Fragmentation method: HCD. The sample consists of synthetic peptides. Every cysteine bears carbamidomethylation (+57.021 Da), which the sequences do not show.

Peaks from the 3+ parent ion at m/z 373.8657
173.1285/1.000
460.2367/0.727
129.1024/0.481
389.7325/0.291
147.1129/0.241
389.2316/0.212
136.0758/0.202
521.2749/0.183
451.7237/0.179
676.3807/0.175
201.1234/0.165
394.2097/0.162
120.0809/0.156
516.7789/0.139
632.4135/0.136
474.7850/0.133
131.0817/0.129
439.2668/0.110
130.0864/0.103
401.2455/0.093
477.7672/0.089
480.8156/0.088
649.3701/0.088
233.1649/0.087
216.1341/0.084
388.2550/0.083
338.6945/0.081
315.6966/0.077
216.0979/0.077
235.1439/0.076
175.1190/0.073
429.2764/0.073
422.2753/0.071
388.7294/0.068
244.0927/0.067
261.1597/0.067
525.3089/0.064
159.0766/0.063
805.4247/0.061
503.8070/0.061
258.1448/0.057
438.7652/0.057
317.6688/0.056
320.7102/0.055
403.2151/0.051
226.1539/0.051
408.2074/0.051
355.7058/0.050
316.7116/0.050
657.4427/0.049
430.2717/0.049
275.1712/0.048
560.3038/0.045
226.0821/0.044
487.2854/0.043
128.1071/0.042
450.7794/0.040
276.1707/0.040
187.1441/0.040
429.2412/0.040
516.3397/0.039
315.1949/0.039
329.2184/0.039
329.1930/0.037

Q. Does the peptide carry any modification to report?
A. No, none.

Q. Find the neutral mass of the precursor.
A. 1118.575 Da, which is the difference m/z − 1.00728 multiplied by 3.

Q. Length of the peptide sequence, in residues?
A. Residues: 9.

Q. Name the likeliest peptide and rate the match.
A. SLNECKLQK (secure)

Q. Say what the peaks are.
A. y(1)-18 129.1024 | y(1)-17 130.0864 | y(1) 147.1129 | a(2) 173.1285 | b(2) 201.1234 | int NE-28 216.0979 | int NE-18 226.0821 | int NE 244.0927 | y(2)-17 258.1448 | y(2) 275.1712 | y(5)^2 338.6945 | y(3) 388.2550 | y(6)-18^2 394.2097 | y(6)^2 403.2151 | y(7)-17^2 451.7237 | y(7)^2 460.2367 | y(8)^2 516.7789 | y(5) 676.3807 | y(6) 805.4247

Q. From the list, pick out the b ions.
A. b2.

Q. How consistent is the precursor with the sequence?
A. The calculated m/z is 373.8657, so the error is -0.1 ppm.

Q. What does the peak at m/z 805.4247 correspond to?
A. m/z 805.4247 is labelled y(6), which refers to the last 6 residues (ECKLQK), charge 1+.